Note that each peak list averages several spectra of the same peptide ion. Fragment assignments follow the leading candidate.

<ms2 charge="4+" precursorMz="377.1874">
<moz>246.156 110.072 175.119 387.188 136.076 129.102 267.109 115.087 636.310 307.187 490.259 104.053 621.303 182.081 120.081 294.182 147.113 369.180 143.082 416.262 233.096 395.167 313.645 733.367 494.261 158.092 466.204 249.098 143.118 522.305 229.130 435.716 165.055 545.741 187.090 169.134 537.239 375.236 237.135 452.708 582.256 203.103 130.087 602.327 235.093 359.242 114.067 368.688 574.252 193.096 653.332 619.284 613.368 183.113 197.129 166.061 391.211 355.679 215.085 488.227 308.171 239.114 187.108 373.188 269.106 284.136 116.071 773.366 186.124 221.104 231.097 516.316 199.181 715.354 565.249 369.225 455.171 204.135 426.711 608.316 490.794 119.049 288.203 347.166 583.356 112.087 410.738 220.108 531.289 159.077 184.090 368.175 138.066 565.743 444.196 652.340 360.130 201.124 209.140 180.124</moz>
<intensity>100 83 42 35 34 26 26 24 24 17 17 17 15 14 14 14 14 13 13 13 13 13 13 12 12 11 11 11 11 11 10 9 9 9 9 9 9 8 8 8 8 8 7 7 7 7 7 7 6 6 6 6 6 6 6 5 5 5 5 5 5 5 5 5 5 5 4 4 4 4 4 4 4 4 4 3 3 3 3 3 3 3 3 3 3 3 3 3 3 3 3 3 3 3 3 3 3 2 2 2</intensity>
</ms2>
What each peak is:
ion	m/z
y1	175.119
y2	246.156
y3	359.242
y3(2+)	180.124
y4	416.262
y5	531.289
y6	602.327
y7	733.367
y8(2+)	435.716
b2	267.109
b3	395.167
b4	466.204
b5	537.239
b6	636.310
b7	773.366
b7(2+)	387.188
b8(2+)	452.708
b9(2+)	488.227
b10(2+)	545.741
b11(2+)	574.252
y1-NH3	158.092
y2-NH3	229.130
y7-H2O	715.354
y8-H2O(2+)	426.711
b2-H2O	249.098
b6-NH3	619.284
b8-NH3(2+)	444.196
b11-H2O(2+)	565.249
b11-NH3(2+)	565.743
a2	239.114
a6	608.316
internal-AA-CO	115.087
internal-AA	143.082
internal-VH-CO	209.140
internal-VH	237.135
internal-HM	269.106
internal-AVH	308.171
internal-VHM	368.175
internal-HMAD	455.171
M immonium	104.053
H immonium	110.072
R-NH3 immonium	112.087
Interpretation: HEQAAVHMADGLAR (confident)
Monoisotopic mass: 1504.7205 Da; Cleavages seen: 12 of 13; Residues the ladder does not order: H1-E2

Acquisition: In terms of species, the sample is from Escherichia coli. The technique used to fragment the peptides was HCD.